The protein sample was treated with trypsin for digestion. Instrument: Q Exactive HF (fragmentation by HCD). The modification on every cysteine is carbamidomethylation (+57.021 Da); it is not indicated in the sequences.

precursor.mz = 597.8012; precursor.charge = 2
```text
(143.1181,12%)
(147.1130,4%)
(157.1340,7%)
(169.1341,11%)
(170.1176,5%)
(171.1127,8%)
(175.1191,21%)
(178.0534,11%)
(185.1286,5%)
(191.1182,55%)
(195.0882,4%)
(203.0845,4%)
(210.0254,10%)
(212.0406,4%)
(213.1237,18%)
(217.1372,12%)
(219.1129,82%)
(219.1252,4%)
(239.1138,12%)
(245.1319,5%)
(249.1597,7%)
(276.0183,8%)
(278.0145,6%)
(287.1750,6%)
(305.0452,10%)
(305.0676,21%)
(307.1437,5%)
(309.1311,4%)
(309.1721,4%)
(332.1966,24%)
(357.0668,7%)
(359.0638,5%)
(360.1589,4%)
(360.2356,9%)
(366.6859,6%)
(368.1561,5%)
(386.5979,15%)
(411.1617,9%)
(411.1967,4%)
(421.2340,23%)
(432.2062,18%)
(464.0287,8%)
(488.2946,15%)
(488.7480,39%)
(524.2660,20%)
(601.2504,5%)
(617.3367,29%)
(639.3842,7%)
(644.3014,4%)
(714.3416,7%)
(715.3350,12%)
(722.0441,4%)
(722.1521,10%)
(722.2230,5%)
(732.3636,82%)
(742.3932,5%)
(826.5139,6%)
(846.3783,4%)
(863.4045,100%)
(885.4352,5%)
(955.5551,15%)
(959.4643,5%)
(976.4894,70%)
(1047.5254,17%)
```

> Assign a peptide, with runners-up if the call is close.
* FALMDEQGKR - 0.99

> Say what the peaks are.
AL-CO internal at 157.1340, y1 at 175.1191, AL internal at 185.1286, a2 at 191.1182, LM-CO internal at 217.1372, b2 at 219.1129, LM internal at 245.1319, y5^2 at 309.1721, b3 at 332.1966, LMD internal at 360.1589, y3 at 360.2356, y6^2 at 366.6859, y7^2 at 432.2062, y4 at 488.2946, y8^2 at 488.7480, y9^2 at 524.2660, y5 at 617.3367, y6-NH3 at 715.3350, y6 at 732.3636, y7-NH3 at 846.3783, y7 at 863.4045, y8-NH3 at 959.4643, y8 at 976.4894, y9 at 1047.5254